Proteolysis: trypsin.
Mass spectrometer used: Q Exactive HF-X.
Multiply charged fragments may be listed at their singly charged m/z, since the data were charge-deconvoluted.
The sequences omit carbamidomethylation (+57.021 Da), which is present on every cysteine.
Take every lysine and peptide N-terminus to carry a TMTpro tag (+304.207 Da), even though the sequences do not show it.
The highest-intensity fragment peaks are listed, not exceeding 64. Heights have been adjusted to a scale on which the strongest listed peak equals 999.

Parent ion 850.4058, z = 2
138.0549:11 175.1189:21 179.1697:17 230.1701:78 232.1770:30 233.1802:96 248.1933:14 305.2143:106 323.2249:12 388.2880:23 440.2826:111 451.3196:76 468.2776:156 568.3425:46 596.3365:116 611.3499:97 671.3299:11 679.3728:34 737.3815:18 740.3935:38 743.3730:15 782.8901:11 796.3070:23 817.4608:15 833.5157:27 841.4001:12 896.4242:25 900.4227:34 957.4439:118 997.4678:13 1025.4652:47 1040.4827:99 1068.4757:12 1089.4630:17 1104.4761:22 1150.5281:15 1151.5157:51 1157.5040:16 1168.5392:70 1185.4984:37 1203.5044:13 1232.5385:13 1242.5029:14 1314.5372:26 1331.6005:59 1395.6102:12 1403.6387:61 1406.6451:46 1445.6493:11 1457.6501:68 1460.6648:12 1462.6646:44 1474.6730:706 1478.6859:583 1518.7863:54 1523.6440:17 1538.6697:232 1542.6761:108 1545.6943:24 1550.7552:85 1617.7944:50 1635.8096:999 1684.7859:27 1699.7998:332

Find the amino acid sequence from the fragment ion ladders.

The precursor is at m/z 850.4058, its charge is 2+, and its neutral mass is 1698.797 Da.

y ions: C-terminus first, starting mass water plus a proton (19.018):
y1 451.3196: +432.3018 = K(+304.21)
y2 611.3499: +160.0303 = C(+57.02)
y3 740.3935: +129.0436 = E
y4 900.4227: +160.0292 = C(+57.02)
y5 957.4439: +57.0212 = G
y6 1104.4761: +147.0322 = M(+15.99)
y7 1232.5385: +128.0624 = Q
Delta mass, final y ion to intact peptide (MH+): 467.27 = Y with the terminal +304.21

b series from the N-terminal end, starting value H+ (1.007):
b1 468.2776: +467.2703 = Y with the terminal +304.21
b2 596.3365: +128.0589 = Q
b3 743.3730: +147.0365 = M(+15.99)
b? 1089.4630: +346.0900 = a gap (could be C(+57.02) + W, in either order)
From the final b ion to the full peptide (MH+, water subtracted): 592.33 = a gap (could be C(+57.02) + K(+304.21), in either order)

The peptide assignment is YQM[Oxidation]GCECK, for which the calculated mass is 1698.802 Da.

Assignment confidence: 0.99
Explained peaks:
1699.7998,precursor
468.2776,b1
957.4439,y5
596.3365,b2
440.2826,a1
305.2143,whole tag
1040.4827,y6-CH4SO
611.3499,y2
451.3196,y1
1168.5392,y7-CH4SO
1025.4652,b6-CH4SO
568.3425,a2
740.3935,y3
1185.4984,b7-CH4SO
900.4227,y4
679.3728,b3-CH4SO
896.4242,b5-CH4SO
1104.4761,y6
1089.4630,b6
743.3730,b3
1232.5385,y7
841.4001,precursor-H2O++